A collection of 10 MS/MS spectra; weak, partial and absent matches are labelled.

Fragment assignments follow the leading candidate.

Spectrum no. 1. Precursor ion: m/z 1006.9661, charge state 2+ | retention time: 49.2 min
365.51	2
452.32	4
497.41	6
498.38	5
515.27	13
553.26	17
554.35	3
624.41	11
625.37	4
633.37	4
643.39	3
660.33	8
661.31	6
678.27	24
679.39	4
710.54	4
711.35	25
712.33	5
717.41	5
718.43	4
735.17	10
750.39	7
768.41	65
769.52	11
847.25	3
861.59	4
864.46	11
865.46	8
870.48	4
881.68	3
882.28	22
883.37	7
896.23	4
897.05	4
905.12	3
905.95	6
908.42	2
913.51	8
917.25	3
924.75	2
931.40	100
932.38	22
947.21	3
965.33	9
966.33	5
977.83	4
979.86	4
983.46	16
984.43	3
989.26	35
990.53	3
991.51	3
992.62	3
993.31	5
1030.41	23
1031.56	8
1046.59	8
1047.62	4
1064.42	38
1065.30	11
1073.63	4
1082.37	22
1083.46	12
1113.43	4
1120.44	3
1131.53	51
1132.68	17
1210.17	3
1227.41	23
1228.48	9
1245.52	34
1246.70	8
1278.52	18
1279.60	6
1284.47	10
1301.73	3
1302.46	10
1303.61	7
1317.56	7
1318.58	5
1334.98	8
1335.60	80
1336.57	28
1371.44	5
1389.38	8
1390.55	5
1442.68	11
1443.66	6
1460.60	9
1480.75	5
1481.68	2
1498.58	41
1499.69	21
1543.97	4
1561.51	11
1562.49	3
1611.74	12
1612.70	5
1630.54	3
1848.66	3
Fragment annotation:
y3: 452.32
y4: 553.26
y5: 624.41
y6: 711.35
y7: 768.41
y8: 931.40
y9: 1030.41
y10: 1131.53
y11: 1278.52
y12: 1335.60
y13: 1498.58
y14: 1611.74
y15++: 870.48
y16++: 905.95
b5: 515.27
b6: 678.27
b7: 735.17
b8: 882.28
b9: 983.46
b10: 1082.37
b11: 1245.52
b12: 1302.46
b14: 1460.60
y10-H2O: 1113.43
y12-H2O: 1317.56
y13-H2O: 1480.75
b6-H2O: 660.33
b7-H2O: 717.41
b8-H2O: 864.46
b9-H2O: 965.33
b10-H2O: 1064.42
b14-H2O: 1442.68
y4 isotope: 554.35
y5 isotope: 625.37
b6 isotope: 679.39
y6 isotope: 712.33
y7 isotope: 769.52
b8 isotope: 883.37
y8 isotope: 932.38
b9 isotope: 984.43
y9 isotope: 1031.56
b10-H2O isotope: 1065.30
b10 isotope: 1083.46
y10 isotope: 1132.68
b11 isotope: 1246.70
y11 isotope: 1279.60
b12 isotope: 1303.61
y12 isotope: 1336.57
y13 isotope: 1499.69
y14 isotope: 1612.70
Peptide call: SDAQLYGFTVYGSATSW(diox)K
Estimated probability: 90%
Mods: dioxidation on W17
Theoretical neutral mass: 2011.9163 Da

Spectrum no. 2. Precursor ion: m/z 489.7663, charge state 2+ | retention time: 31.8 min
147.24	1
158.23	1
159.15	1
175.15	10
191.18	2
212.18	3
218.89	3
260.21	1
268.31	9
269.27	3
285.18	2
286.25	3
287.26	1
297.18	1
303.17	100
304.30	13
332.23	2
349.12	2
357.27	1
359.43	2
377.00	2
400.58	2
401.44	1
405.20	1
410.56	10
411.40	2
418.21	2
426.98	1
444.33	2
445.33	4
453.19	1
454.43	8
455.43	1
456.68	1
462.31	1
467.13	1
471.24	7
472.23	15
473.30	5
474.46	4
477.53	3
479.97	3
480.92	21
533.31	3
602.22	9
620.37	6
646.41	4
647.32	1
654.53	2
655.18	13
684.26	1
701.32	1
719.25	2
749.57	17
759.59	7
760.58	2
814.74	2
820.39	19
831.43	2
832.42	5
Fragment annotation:
y6: 749.57
y7: 820.39
y8++: 454.43
b6: 620.37
b8: 832.42
b3-H2O: 212.18
b6-H2O or y5: 602.22
parent-H2O++: 480.92
Peptide call: ASAFQDVIK
Estimated probability: 99%
Mods: none
Theoretical neutral mass: 977.5182 Da

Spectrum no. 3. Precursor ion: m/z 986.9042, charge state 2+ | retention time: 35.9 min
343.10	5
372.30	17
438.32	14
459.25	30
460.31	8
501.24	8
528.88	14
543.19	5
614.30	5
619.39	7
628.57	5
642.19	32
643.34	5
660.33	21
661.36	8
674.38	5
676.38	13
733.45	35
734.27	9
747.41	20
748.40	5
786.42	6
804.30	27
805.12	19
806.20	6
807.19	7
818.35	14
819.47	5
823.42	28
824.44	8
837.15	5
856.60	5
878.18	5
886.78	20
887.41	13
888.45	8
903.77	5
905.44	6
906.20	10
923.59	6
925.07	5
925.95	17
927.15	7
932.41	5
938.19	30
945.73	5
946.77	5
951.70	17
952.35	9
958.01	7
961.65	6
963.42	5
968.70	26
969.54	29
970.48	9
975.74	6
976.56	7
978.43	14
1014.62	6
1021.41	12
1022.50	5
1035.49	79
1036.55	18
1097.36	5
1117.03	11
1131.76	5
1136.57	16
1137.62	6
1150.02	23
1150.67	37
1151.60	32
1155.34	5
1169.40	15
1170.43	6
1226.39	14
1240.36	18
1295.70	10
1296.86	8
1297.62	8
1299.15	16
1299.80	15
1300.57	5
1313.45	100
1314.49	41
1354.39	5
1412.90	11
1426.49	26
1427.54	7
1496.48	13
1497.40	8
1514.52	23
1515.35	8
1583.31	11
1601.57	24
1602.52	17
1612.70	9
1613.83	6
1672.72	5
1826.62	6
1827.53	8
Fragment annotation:
y3: 372.30
y4: 459.25
y5: 619.39
y6: 676.38
y7: 733.45
y8: 804.30
y9: 978.43
y10: 1035.49
y11: 1150.67
y12: 1313.45
y13: 1426.49
y14: 1612.70
y15++: 886.78
b5: 660.33
b6: 823.42
b7: 938.19
b9: 1169.40
b10: 1240.36
b12: 1354.39
b13: 1514.52
b14: 1601.57
y8-H2O: 786.42
b3-H2O: 343.10
b5-H2O: 642.19
b13-H2O: 1496.48
y4 isotope: 460.31
b5-H2O isotope: 643.34
b5 isotope: 661.36
y7 isotope: 734.27
b6 isotope: 824.44
y10 isotope: 1036.55
y11 isotope: 1151.60
b9 isotope: 1170.43
y12 isotope: 1314.49
y13 isotope: 1427.54
b13-H2O isotope: 1497.40
b13 isotope: 1515.35
b14 isotope: 1602.52
y14 isotope: 1613.83
Peptide call: EAC(cam)WIYDGC(pam)AGGC(cam)SPQK
Estimated probability: 75%

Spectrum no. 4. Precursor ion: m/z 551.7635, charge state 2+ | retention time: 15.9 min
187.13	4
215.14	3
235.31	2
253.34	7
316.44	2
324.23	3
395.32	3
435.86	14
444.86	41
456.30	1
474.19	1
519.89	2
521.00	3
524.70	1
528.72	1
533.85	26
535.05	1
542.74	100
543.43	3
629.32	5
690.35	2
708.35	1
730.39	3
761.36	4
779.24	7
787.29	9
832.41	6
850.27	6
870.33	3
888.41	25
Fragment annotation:
y2: 253.34
y3: 324.23
y4: 395.32
y6: 629.32
y7: 730.39
y8: 787.29
y9: 888.41
y9++: 444.86
b2: 215.14
b7: 708.35
b8: 779.24
b9: 850.27
y2-H2O: 235.31
y9-H2O: 870.33
y9-H2O++: 435.86
b5-H2O: 456.30
b7-H2O: 690.35
b8-H2O: 761.36
b9-H2O: 832.41
a2: 187.13
parent-H2O++: 542.74
Peptide call: TLTGTSM(ox)AAPH
Estimated probability: 99%
Mods: oxidation on M7
Theoretical neutral mass: 1101.5125 Da

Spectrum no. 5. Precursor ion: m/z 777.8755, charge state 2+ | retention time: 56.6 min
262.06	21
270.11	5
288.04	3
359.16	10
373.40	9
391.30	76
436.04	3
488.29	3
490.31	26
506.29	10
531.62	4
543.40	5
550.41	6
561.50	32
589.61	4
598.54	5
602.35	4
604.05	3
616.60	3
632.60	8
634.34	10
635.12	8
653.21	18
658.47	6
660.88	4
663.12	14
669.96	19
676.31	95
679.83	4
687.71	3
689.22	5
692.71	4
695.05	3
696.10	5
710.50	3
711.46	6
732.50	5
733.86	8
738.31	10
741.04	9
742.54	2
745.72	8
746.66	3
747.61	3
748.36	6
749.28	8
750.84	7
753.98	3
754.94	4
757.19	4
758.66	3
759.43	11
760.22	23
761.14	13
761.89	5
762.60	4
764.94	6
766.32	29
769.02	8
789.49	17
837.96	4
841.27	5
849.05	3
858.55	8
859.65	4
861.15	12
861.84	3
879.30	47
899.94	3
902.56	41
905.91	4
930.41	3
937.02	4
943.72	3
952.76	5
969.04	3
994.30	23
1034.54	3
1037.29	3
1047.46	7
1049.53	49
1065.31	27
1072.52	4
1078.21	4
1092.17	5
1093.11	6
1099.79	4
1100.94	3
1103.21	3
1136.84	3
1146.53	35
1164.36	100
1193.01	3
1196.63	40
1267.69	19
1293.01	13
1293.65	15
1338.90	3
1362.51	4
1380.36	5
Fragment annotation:
y2: 262.06
y3: 391.30
y4: 490.31
y5: 561.50
y6: 676.31
y7: 789.49
y8: 902.56
y9: 1049.53
y10: 1196.63
y11: 1267.69
y11++: 634.34
y12++: 669.96
b3: 288.04
b4: 359.16
b5: 506.29
b6: 653.21
b7: 766.32
b8: 879.30
b9: 994.30
b10: 1065.31
b11: 1164.36
b12: 1293.65
b3-H2O: 270.11
b5-H2O: 488.29
b7-H2O: 748.36
b10-H2O: 1047.46
b11-H2O: 1146.53
a7: 738.31
Peptide call: DTAAFM(ox)LIDAVESR
Estimated probability: 99%
Mods: oxidation on M6
Theoretical neutral mass: 1553.7396 Da

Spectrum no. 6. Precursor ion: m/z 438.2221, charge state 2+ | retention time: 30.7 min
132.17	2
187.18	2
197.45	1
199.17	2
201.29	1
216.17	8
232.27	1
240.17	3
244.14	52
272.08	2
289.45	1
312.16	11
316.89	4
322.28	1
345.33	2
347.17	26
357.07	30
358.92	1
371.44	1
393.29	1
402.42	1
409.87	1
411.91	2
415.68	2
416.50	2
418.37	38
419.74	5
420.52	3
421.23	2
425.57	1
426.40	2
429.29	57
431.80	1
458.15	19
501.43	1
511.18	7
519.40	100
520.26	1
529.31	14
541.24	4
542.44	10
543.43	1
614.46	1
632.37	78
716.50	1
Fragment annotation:
y3: 347.17
y4: 418.37
y5: 519.40
y6: 632.37
y6++: 316.89
b2: 244.14
b3: 357.07
b4: 458.15
b5: 529.31
b5-H2O: 511.18
a2: 216.17
parent-H2O++: 429.29
y5 isotope: 520.26
Peptide call: GWITAN(deam)GR
Estimated probability: 95%
Mods: deamidation on N6
Theoretical neutral mass: 874.4297 Da

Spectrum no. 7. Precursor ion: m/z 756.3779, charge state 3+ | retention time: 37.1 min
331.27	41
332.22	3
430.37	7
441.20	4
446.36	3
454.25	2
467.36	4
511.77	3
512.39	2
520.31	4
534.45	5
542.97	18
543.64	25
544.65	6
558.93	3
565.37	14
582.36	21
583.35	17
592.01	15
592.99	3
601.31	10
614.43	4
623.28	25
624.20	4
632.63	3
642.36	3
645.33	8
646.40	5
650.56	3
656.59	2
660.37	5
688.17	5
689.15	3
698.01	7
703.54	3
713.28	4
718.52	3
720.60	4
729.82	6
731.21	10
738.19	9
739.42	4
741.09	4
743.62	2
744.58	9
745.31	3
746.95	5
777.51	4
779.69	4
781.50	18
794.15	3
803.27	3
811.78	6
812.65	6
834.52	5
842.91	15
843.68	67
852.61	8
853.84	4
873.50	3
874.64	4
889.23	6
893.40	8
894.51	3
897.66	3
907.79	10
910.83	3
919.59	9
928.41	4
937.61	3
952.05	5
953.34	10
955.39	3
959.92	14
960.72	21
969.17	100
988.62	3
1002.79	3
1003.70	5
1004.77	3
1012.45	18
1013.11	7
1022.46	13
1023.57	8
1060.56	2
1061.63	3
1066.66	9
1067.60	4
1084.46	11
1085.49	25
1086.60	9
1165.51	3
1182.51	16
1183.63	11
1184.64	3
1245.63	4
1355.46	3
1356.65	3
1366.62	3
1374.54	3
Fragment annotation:
y3: 331.27
y4: 430.37
y6: 645.33
y8: 873.50
y10: 1085.49
y10++: 543.64
y11: 1245.63
y11++: 623.28
y12: 1374.54
y13++: 744.58
y15++: 843.68
y16++: 907.79
y18++: 1012.45
b4: 454.25
b5: 582.36
b8: 893.40
b9: 1022.46
b10: 1182.51
b10++: 592.01
b16++: 919.59
b17++: 969.17
b17-H2O++: 959.92
b8 isotope: 894.51
b9 isotope: 1023.57
y10 isotope: 1086.60
b10 isotope: 1183.63
Peptide call: DKPLQPTIEC(cam)PN(deam)DLTNVPSK
Estimated probability: 90%
Mods: carbamidomethylation on C10 and deamidation on N12
Theoretical neutral mass: 2266.1151 Da

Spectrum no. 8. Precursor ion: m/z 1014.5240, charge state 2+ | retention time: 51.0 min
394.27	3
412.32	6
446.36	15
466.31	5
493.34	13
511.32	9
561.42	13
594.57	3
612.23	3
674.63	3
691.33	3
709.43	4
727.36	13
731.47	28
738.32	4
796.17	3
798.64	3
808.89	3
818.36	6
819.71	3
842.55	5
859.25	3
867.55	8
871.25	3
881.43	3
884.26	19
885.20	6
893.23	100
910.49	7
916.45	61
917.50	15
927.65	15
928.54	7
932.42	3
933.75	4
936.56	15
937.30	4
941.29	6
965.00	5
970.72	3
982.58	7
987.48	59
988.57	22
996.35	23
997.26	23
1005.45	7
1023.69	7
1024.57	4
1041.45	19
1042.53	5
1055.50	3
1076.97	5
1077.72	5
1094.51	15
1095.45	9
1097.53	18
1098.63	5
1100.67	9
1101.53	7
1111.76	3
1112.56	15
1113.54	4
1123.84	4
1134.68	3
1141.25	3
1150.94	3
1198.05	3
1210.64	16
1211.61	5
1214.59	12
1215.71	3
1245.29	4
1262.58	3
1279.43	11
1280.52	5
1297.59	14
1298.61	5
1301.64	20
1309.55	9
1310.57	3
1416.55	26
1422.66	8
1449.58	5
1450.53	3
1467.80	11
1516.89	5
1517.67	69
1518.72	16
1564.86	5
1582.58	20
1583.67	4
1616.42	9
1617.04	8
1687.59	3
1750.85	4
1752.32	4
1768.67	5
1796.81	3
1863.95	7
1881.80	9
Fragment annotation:
y3: 446.36
y4: 561.42
y6: 731.47
y8: 916.45
y9: 987.48
y10: 1100.67
y11: 1214.59
y12: 1301.64
y13: 1416.55
y14: 1517.67
y15++: 808.89
y17++: 893.23
y18++: 936.56
y19++: 965.00
b5: 412.32
b6: 511.32
b7: 612.23
b8: 727.36
b11: 1041.45
b12: 1112.56
b14: 1297.59
b16: 1467.80
b18: 1768.67
b19: 1881.80
y18-H2O++: 927.65
b5-H2O: 394.27
b6-H2O: 493.34
b10-H2O: 910.49
b12-H2O: 1094.51
b17-H2O: 1564.86
b18-H2O: 1750.85
b19-H2O: 1863.95
parent-H2O++: 1005.45
y8 isotope: 917.50
y9 isotope: 988.57
b11 isotope: 1042.53
y10 isotope: 1101.53
b12 isotope: 1113.54
y11 isotope: 1215.71
b14 isotope: 1298.61
y14 isotope: 1518.72
Peptide call: VGSPAVTN(deam)SNIAGQGLDWLK
Estimated probability: 99%
Mods: deamidation on N8
Theoretical neutral mass: 2027.0324 Da

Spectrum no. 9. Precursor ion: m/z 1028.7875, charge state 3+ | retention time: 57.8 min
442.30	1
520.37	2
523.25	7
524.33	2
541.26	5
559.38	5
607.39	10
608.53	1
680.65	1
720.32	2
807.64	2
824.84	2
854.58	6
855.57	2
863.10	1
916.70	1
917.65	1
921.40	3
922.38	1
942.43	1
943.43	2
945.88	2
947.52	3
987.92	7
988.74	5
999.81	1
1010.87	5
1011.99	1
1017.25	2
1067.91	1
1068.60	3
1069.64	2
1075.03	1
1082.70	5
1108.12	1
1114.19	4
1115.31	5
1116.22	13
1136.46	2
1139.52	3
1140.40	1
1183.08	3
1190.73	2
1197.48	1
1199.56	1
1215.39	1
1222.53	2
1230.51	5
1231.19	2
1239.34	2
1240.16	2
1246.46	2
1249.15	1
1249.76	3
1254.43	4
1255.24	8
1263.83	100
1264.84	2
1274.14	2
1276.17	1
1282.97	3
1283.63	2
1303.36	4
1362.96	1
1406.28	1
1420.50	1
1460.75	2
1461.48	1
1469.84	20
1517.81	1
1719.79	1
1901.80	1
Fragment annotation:
y4: 520.37
y5: 607.39
y7: 807.64
y8: 921.40
y9: 1068.60
y18++: 1116.22
y21++: 1263.83
b6: 559.38
b19++: 1082.70
b20++: 1139.52
b21++: 1183.08
b26++: 1469.84
b6-H2O: 541.26
b23-H2O++: 1274.14
b26-H2O++: 1460.75
y5 isotope: 608.53
y8 isotope: 922.38
y9 isotope: 1069.64
Peptide call: VSSN(deam)GLPPTPDQELC(cam)EC(cam)MFNSLSC(cam)NVK
Estimated probability: 95%
Mods: deamidation on N4, carbamidomethylation on C15, carbamidomethylation on C17 and carbamidomethylation on C24
Theoretical neutral mass: 3083.3344 Da

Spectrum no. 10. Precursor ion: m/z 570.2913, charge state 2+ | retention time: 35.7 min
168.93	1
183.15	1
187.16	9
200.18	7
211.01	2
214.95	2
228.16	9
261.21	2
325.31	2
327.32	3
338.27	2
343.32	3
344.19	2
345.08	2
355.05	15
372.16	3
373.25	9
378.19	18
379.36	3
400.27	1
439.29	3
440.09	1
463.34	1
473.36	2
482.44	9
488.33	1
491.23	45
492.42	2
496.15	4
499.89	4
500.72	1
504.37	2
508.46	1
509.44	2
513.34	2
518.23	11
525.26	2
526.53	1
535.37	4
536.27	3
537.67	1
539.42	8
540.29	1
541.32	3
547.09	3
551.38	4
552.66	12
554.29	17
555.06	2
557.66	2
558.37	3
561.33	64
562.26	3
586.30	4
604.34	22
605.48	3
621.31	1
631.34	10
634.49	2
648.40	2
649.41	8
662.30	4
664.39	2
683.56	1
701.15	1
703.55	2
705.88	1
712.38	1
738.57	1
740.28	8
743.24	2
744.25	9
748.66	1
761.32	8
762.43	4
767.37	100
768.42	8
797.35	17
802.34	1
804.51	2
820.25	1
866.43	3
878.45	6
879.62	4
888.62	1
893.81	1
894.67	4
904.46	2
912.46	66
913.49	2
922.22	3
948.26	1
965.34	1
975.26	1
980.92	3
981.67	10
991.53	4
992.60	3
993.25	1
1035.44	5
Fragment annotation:
y3: 378.19
y4: 491.23
y5: 604.34
y6: 767.37
y7: 866.43
y8: 981.67
b4: 373.25
b5: 536.27
b6: 649.41
b7: 762.43
y2-H2O: 200.18
y5-H2O: 586.30
b4-H2O: 355.05
b5-H2O: 518.23
b6-H2O: 631.34
b7-H2O: 744.25
b8-H2O: 904.46
parent-H2O++: 561.33
y3 isotope: 379.36
y4 isotope: 492.42
y5 isotope: 605.48
y6 isotope: 768.42
Peptide call: GTN(deam)VYILC(cam)AK
Estimated probability: 98%
Mods: deamidation on N3 and carbamidomethylation on C8
Theoretical neutral mass: 1138.5692 Da

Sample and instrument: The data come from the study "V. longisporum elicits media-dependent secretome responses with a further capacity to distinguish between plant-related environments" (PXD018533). The sample under study is from Verticillium longisporum. Sample details: strain: Vl43; material: culture supernatant (exoproteome); medium: simulated xylem medium; time: 4 days in test medium after 4 days pre-culture. Enzyme used for proteolysis: trypsin. Acquisition: CID on LTQ Orbitrap Velos. Expect fragment mass errors of up to 0.5 m/z.